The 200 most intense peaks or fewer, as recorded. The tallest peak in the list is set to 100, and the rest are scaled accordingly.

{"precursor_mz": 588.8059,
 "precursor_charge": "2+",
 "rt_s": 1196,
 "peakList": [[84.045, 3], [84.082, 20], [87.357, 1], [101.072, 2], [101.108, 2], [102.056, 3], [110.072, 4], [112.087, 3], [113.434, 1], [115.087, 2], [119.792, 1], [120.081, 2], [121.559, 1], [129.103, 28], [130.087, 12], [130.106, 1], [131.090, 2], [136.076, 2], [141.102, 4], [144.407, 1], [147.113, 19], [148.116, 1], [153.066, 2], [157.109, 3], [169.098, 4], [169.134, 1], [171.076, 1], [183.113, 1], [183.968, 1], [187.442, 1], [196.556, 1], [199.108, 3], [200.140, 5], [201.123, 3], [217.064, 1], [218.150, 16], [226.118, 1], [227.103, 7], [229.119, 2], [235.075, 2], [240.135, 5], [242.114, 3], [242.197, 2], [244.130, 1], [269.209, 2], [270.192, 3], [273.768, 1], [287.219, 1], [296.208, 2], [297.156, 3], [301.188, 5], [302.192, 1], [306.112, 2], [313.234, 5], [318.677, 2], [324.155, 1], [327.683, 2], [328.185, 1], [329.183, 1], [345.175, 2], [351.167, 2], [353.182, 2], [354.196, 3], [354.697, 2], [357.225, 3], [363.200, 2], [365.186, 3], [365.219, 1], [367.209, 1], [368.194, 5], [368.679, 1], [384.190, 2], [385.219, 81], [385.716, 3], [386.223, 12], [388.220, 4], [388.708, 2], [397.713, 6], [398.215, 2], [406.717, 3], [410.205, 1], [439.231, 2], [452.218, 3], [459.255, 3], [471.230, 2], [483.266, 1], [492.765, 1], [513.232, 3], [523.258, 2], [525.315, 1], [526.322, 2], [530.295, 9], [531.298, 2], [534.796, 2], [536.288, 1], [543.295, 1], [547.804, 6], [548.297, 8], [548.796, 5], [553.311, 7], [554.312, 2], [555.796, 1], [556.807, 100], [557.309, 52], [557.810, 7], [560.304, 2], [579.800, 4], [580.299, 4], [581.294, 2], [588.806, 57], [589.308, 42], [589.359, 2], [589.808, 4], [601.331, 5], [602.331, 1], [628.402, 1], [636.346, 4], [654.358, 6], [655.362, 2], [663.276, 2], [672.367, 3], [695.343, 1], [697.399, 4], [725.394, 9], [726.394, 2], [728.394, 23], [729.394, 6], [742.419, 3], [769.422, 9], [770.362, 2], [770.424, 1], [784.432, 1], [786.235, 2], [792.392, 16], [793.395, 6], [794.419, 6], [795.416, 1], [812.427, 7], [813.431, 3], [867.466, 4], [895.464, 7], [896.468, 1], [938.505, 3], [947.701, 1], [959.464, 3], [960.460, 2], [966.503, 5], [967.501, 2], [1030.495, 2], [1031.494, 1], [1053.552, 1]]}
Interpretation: RLDPATASM(ox)AK
Match confidence: secure
Calculated mass: 1175.5969 Da; Bonds covered: 9 of 10; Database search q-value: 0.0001; From protein: Long-chain specific acyl-CoA dehydrogenase, mitochondrial (ACADL, A0A671WYB1); Location: 361-371; Taxon: Sparus aurata; Residues the ladder does not order: R1-L2
Peak assignments:
84.082 → immonium K-NH3
101.108 → immonium K
112.087 → immonium R-NH3
129.103 → y1-H2O+
130.087 → y1-NH3+
130.106 → y1-H2O+ isotope
131.090 → y1-NH3+ isotope
147.113 → y1+
148.116 → y1+ isotope
200.140 → y2-H2O+
201.123 → y2-NH3+
218.150 → y2+
226.118 → ATA-H2O internal
242.197 → a2+
244.130 → ATA internal
270.192 → b2+
301.188 → y3-CH4SO+
302.192 → y3-CH4SO+ isotope
306.112 → ASM(ox) internal
318.677 → b6-H2O++
327.683 → b6++
328.185 → b6++ isotope
354.196 → b7-H2O++
354.697 → b7-H2O++ isotope
357.225 → a3+
363.200 → b7++
365.186 → y3+
367.209 → b3-H2O+
368.194 → b3-NH3+
385.219 → b3+
386.223 → b3+ isotope
388.220 → y4-CH4SO+
397.713 → b8-H2O++
398.215 → b8-H2O++ isotope
406.717 → b8++
452.218 → y4+
459.255 → y5-CH4SO+
471.230 → b9-H2O++
523.258 → y5+
525.315 → a5+
536.288 → b5-NH3+
553.311 → b5+
554.312 → b5+ isotope
556.807 → p-CH4SO++
557.309 → p-CH4SO++ isotope
557.810 → p-CH4SO++ 2nd isotope
560.304 → y6-CH4SO+
579.800 → p-H2O++
580.299 → p-NH3++
588.806 → p++
589.308 → p++ isotope
589.808 → p++ 2nd isotope
636.346 → b6-H2O+
654.358 → b6+
655.362 → b6+ isotope
695.343 → y7+
697.399 → a7+
725.394 → b7+
726.394 → b7+ isotope
728.394 → y8-CH4SO+
729.394 → y8-CH4SO+ isotope
784.432 → a8+
792.392 → y8+
793.395 → y8+ isotope
794.419 → b8-H2O+
795.416 → b8-H2O+ isotope
812.427 → b8+
813.431 → b8+ isotope
895.464 → b9-CH4SO+
896.468 → b9-CH4SO+ isotope
959.464 → b9+
960.460 → b9+ isotope
966.503 → b10-CH4SO+
967.501 → b10-CH4SO+ isotope
1030.495 → b10+
1031.494 → b10+ isotope

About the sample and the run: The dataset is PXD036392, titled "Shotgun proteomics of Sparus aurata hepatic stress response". The sample was sourced from Sparus aurata. Liver proteins extracted in urea/thiourea/CHAPS, cleaned up, SP3 digestion with Trypsin/LysC; 500 ng peptides on nanoLC (50 cm C18 EASY-Spray) coupled to Q Exactive, positive-mode DDA top-10 HCD, label-free. Conditions of this sample: material: liver; trial: net handling; time: 45 days. The proteins underwent trypsin digestion. Acquired on Q Exactive.